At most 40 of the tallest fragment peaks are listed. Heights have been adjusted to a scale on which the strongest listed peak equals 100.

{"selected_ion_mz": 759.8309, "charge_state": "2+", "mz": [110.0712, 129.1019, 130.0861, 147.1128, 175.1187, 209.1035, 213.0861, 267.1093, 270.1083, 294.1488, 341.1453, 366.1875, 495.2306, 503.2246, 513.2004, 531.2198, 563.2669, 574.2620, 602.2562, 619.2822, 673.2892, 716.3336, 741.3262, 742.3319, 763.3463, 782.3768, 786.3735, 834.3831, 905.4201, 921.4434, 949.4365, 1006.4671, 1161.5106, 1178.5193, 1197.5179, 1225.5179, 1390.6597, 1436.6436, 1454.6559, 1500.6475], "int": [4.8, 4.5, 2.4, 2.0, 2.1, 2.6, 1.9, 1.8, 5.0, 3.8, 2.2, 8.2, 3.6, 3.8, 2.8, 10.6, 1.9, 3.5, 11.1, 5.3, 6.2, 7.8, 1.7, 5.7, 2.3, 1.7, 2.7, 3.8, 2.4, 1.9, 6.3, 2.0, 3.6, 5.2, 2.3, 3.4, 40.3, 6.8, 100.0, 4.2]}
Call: [Delta:H(2)C(2)]-EGGAGDTAAAETEEGK, 70%
Precursor neutral mass: 1517.647 Da
Assignments: 129.1019 y1-H2O, 130.0861 y1-NH3, 147.1128 y1, 213.0861 b2, 270.1083 b3, 341.1453 b4, 563.2669 y5, 763.3463 y7, 834.3831 y8, 905.4201 y9, 1006.4671 y10, 1178.5193 y12

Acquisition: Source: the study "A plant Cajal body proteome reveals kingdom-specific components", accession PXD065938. The origin of the sample is Nicotiana benthamiana. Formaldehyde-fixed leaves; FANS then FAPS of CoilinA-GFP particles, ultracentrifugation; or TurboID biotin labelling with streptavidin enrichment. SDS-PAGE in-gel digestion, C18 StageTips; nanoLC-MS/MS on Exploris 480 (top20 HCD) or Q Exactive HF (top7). The sample: material: leaf nuclear fractions and isolated Cajal bodies; extract: fluorescence-activated sorted nuclei and particles, crosslink reversed; method: label-free, Orbitrap Exploris 480, top20 HCD; pooled peak list. The enzyme used for digestion was trypsin. The software merged each recognised isotope cluster into one peak at charge 1.